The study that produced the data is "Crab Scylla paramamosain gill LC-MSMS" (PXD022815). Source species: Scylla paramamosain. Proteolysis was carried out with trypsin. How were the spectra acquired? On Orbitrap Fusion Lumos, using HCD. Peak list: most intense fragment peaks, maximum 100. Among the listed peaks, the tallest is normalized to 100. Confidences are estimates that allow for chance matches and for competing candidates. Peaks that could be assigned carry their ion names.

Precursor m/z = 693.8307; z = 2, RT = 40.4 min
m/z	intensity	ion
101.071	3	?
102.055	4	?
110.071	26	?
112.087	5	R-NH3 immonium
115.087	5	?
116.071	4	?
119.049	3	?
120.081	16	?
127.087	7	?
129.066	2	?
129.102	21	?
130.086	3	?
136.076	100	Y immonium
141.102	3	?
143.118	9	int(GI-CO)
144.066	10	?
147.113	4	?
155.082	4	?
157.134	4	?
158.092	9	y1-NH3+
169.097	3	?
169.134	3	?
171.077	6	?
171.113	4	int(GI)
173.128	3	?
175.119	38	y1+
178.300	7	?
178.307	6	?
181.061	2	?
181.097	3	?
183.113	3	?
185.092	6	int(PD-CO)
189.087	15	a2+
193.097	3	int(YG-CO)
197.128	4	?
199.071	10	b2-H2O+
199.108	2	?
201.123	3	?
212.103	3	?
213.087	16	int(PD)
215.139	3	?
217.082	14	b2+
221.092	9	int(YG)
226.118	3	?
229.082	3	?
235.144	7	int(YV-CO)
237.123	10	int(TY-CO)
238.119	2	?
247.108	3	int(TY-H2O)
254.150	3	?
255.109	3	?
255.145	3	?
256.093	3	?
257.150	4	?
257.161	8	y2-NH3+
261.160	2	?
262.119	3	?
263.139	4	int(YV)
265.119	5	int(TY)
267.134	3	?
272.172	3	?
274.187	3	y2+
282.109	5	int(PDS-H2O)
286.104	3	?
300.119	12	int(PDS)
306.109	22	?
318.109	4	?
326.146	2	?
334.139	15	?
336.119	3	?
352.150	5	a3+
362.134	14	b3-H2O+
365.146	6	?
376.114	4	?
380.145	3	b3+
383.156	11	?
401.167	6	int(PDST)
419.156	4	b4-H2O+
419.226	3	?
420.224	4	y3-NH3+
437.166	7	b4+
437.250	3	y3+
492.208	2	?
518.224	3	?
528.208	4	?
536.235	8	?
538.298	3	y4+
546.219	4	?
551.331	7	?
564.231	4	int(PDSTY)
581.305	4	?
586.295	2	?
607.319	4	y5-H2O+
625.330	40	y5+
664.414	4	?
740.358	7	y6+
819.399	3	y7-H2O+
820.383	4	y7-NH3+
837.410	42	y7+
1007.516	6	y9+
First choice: DTYGIPDSTYVR [almost certain, 99%]
Formula: C61H91N15O22
Theoretical neutral mass: 1385.6463 Da
Precursor error: +0.4 ppm
Matched intensity: 59%
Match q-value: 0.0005
Neutral mass: 1385.647 Da
Order not shown by the fragments: D1-T2